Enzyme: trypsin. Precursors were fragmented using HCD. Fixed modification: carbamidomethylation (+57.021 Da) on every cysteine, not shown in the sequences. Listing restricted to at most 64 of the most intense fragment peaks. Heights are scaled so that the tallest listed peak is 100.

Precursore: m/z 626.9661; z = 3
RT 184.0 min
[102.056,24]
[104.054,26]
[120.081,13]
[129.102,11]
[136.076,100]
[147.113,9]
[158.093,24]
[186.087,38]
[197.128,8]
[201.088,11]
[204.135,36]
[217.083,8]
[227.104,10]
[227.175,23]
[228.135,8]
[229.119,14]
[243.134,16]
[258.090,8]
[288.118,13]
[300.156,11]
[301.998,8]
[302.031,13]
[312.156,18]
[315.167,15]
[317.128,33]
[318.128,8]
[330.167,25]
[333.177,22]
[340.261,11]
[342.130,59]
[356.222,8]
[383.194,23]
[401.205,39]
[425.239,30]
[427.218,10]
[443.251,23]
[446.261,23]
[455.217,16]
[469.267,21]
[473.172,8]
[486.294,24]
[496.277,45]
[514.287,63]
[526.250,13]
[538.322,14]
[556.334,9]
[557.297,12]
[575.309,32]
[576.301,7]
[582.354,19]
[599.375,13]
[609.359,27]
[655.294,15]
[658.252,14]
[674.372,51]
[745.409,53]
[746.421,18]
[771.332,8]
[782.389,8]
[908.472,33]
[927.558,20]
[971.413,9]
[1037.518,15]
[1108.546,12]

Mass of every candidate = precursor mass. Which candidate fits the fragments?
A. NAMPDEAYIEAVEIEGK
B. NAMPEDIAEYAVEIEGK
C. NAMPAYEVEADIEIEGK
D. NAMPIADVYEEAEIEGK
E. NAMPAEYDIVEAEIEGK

Chosen: B (NAMPEDIAEYAVEIEGK).

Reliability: almost certain, 99%
Peak labels: y1 (147.11); y2 (204.14); y3 (333.18); y4 (446.26); y5 (575.31); y6 (674.37); y7 (745.41); y8 (908.47); y9 (1037.52); y10 (1108.55); b2 (186.09); b3 (317.13); b6 (658.25); b7 (771.33); b9 (971.41); y1-H2O (129.10); y3-H2O (315.17); y5-H2O (557.30); a2 (158.09); int AE (201.09); int PE (227.10); int DI (229.12); int EI (243.13); int DIA (300.16); int PED (342.13); int PEDI (455.22); int MPED (473.17); int PEDIA (526.25); int PEDIAE (655.29); imm E (102.06); imm M (104.05); imm Y (136.08)